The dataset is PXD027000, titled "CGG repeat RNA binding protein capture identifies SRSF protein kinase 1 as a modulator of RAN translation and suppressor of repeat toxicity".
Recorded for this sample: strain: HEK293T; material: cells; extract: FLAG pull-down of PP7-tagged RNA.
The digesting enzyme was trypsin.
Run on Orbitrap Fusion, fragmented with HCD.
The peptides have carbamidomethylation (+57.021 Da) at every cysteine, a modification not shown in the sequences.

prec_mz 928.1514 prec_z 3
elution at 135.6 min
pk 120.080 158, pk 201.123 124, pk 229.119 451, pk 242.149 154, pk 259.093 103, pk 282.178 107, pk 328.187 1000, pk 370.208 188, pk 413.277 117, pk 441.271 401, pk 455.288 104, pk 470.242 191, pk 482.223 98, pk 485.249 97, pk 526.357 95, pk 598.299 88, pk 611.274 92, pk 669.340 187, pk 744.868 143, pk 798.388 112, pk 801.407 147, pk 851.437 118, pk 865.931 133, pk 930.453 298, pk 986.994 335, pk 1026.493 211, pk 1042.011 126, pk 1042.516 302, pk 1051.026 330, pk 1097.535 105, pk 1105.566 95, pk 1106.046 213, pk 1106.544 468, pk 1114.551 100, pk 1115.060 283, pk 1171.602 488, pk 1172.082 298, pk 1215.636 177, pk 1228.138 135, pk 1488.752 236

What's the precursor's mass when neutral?
With 1.00728 as the proton mass, (m/z − 1.00728) × 3 = 2781.432 Da.

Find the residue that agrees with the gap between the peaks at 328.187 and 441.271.
It works out to 113.084, which fits leucine or isoleucine (L/I) (residue mass 113.084).

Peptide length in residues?
Its length is 25 residues.

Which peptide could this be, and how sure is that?
IDVLLQQIEELGSEGK[Label:2H(4)]VEEAQGMMK[Label:2H(4)]
Match probability: 99%

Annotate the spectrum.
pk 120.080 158 [?], pk 201.123 124 [a(2)], pk 229.119 451 [b(2)], pk 242.149 154 [internal-LQ], pk 259.093 103 [internal-EE], pk 282.178 107 [y(2)], pk 328.187 1000 [b(3)], pk 370.208 188 [internal-LQQ], pk 413.277 117 [a(4)], pk 441.271 401 [b(4)], pk 455.288 104 [?], pk 470.242 191 [y(4)], pk 482.223 98 [?], pk 485.249 97 [?], pk 526.357 95 [?], pk 598.299 88 [y(5)], pk 611.274 92 [?], pk 669.340 187 [y(6)], pk 744.868 143 [y(14)++], pk 798.388 112 [y(7)], pk 801.407 147 [y(15)++], pk 851.437 118 [?], pk 865.931 133 [y(16)++], pk 930.453 298 [y(17)++], pk 986.994 335 [y(18)++], pk 1026.493 211 [y(9)], pk 1042.011 126 [y(19)-H2O++], pk 1042.516 302 [y(19)-NH3++], pk 1051.026 330 [y(19)++], pk 1097.535 105 [?], pk 1105.566 95 [?], pk 1106.046 213 [y(20)-H2O++], pk 1106.544 468 [y(20)-NH3++], pk 1114.551 100 [?], pk 1115.060 283 [y(20)++], pk 1171.602 488 [y(21)++], pk 1172.082 298 [?], pk 1215.636 177 [y(11)], pk 1228.138 135 [y(22)++], pk 1488.752 236 [?]

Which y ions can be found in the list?
y2, y4, y5, y6, y7, y9, y11, y14, y15, y16, y17, y18, y19, y20, y21 and y22.